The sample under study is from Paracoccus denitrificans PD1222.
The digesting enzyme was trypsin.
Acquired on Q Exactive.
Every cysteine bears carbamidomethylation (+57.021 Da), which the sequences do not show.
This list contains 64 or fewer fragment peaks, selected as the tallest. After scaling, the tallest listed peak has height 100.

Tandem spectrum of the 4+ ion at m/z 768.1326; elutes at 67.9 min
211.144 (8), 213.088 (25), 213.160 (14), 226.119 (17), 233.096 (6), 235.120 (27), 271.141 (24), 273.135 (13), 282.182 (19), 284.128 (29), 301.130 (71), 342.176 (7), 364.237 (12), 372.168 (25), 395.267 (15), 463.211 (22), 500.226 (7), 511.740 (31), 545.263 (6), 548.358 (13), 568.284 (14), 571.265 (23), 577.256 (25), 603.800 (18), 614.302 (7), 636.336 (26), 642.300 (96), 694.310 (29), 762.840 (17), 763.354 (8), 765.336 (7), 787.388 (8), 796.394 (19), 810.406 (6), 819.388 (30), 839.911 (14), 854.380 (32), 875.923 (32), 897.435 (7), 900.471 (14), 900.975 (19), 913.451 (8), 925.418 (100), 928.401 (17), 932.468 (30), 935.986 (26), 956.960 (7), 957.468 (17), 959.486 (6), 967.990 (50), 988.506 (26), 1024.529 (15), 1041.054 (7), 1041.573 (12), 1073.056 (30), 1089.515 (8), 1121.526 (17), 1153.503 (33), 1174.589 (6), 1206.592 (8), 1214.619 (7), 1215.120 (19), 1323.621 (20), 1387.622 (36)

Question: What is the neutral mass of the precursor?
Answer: In daltons, 3068.501, from (m/z − 1.00728) × 4.

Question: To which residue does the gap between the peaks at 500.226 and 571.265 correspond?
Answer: The residue mass of alanine (A) is 71.037, which matches the gap of 71.039.

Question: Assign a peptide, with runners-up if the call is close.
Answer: YHAQAAPDAPIAIILHPHPQYGGTM[Oxidation]NNR, probability 0.99

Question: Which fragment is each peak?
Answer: internal-PI 211.14; internal-PD 213.09; internal-PQ 226.12; internal-HP 235.12; internal-AQA 271.14; a2 273.14; internal-API 282.18; b2 301.13; internal-AQAA 342.18; internal-ILH 364.24; b3 372.17; internal-PIAI 395.27; b9^2+ 463.21; b4 500.23; b10^2+ 511.74; b11^2+ 568.28; b5 571.27; y10^2+ 577.26; b12^2+ 603.80; a6 614.30; b6 642.30; y12^2+ 694.31; y13^2+ 762.84; y7 765.34; y14-CH4SO^2+ 787.39; y14^2+ 819.39; b8 854.38; y15^2+ 875.92; y16-CH4SO^2+ 900.47; y16-CH4SO^2+ iso1 900.98; b9 925.42; y8 928.40; y16^2+ 932.47; y17-CH4SO^2+ 935.99; y17-NH3^2+ 959.49; y17^2+ 967.99; y18^2+ 1024.53; y19-CH4SO^2+ 1041.05; y19^2+ 1073.06; y10-CH4SO 1089.52; y10 1153.50; b12 1206.59; y22^2+ 1214.62; y22^2+ iso1 1215.12; y12-CH4SO 1323.62; y12 1387.62

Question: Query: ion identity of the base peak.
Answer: m/z 925.418 is identified as b9, representing the first 9 residues (YHAQAAPDA), charge 1+.

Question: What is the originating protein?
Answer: Serine aminopeptidase S33 domain-containing protein (Pden_2959, A1B699), residues 17 to 44.